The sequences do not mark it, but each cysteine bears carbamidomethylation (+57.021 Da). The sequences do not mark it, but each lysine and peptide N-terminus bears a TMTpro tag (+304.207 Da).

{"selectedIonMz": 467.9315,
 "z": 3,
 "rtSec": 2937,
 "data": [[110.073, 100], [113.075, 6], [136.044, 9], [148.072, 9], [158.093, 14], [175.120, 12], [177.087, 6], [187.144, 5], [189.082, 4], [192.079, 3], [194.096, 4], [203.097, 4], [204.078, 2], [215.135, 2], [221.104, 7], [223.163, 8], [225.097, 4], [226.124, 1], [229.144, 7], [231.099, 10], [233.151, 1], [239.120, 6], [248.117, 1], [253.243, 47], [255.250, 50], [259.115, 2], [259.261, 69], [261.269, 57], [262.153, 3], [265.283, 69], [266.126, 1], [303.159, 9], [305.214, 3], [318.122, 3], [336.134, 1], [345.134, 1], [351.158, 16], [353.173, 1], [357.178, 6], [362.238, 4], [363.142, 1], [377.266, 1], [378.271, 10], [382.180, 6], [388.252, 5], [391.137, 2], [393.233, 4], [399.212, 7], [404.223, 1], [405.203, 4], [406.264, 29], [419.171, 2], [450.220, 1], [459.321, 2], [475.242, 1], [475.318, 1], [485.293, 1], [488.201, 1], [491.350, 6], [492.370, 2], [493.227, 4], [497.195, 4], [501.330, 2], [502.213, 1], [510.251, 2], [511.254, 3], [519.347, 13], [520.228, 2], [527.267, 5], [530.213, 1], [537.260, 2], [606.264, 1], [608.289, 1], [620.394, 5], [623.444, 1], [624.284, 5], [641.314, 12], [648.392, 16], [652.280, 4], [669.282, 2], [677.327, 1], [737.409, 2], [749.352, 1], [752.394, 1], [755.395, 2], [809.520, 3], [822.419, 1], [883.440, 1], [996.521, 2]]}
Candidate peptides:
- TLELNQHSR (confidence 0.99)
PTMs: only the fixed ones
Elemental formula: C53[13C]7H101N17[15N]2O19
Share of listed intensity explained: 34%
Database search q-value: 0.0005
Neutral mass: 1400.773 Da
Peaks accounted for:
immonium H: 110.073
y1-NH3: 158.093
y1: 175.120
y2: 262.153
intact tag: 305.214
int ELN: 357.178
a1: 378.271
y3-NH3: 382.180
y3: 399.212
b1: 406.264
a2: 491.350
y4-NH3: 510.251
b2: 519.347
y4: 527.267
a3: 620.394
y5-NH3: 624.284
y5: 641.314
b3: 648.392
y7: 883.440
y8: 996.521

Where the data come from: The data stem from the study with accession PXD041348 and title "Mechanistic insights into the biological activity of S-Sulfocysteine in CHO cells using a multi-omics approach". The material is from Cricetulus griseus. The study examines how S-sulfocysteine, a cysteine derivative used in feeds, is taken up and metabolized by antibody-producing CHO-K1 GS cells during a fed-batch process. Cells fed cysteine or S-sulfocysteine were sampled over culture days for metabolomics and TMT-based proteomics. These runs are high-pH fractions of one TMT-multiplexed day-10 proteome sample. Recorded for this sample: run type: fraction series; strain: CHO-K1 GS; material: cells; extract: tryptic peptides, high pH reversed-phase fraction; fraction: fraction 2. The digesting enzyme was trypsin. The data come from timsTOF Pro.